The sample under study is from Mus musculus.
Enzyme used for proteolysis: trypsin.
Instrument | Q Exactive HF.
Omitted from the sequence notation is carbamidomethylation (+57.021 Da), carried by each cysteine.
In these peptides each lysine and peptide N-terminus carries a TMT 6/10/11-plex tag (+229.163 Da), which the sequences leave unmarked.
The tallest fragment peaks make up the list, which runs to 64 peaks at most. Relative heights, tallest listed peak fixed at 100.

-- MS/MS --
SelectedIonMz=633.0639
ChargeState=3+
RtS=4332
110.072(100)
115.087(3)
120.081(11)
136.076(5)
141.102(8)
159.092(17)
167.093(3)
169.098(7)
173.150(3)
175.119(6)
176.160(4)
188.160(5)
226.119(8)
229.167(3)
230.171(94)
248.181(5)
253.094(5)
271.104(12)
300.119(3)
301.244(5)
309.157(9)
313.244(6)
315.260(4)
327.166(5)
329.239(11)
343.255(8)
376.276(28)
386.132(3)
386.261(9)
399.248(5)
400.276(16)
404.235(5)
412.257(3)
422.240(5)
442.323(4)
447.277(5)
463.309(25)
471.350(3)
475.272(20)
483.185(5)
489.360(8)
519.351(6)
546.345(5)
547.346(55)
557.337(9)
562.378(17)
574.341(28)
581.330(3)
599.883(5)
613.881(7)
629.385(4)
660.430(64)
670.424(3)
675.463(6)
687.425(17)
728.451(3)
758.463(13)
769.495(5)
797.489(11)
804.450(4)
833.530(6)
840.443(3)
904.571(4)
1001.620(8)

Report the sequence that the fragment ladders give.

A neutral mass of 1896.170 Da follows from the precursor at m/z 633.0639 with charge 3+.

y ions read from the C-terminal end; the starting point is water plus a proton (19.018):
y1 376.276: +357.258 = K(+229.16)
y2 463.309: +87.033 = S
y3 562.378: +99.069 = V
y4 675.463: +113.085 = L/I
y6 833.530: +158.067 = a mass that would fit A + S, or G + T
y7 904.571: +71.041 = A
y8 1001.620: +97.049 = P
End of the y ladder to MH+: 895.56 = a gap of unknown composition

Reading the b ions from the N-terminus, with a proton (1.007) as the start:
b1 329.239: +328.232 = V with the terminal +229.16
b2 400.276: +71.037 = A
b3 547.346: +147.070 = F
b4 660.430: +113.084 = L/I
b5 797.489: +137.059 = H

b 797.489 plus y 1001.620 differs from the neutral mass plus two protons by 99.08 = V

Sequence with mass gaps: VAFLHVPA(158.067 Da)LVSK. I and L are not distinguished.

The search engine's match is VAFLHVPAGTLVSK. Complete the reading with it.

158.067 Da is GT, whose residues add up to 158.069.
Its calculated mass is 1896.160 Da, and the precursor gives 1896.170.

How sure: 99%
Peak labels:
110.072: immonium H
120.081: immonium F
141.102: internal-PA-28
169.098: internal-PA
226.119: internal-PAG
230.171: intact tag
301.244: a1
327.166: internal-PAGT
329.239: b1
376.276: y1
399.248: b5^2
400.276: b2
463.309: y2
519.351: a3
547.346: b3
562.378: y3
660.430: b4
675.463: y4
769.495: a5
797.489: b5
833.530: y6
904.571: y7
1001.620: y8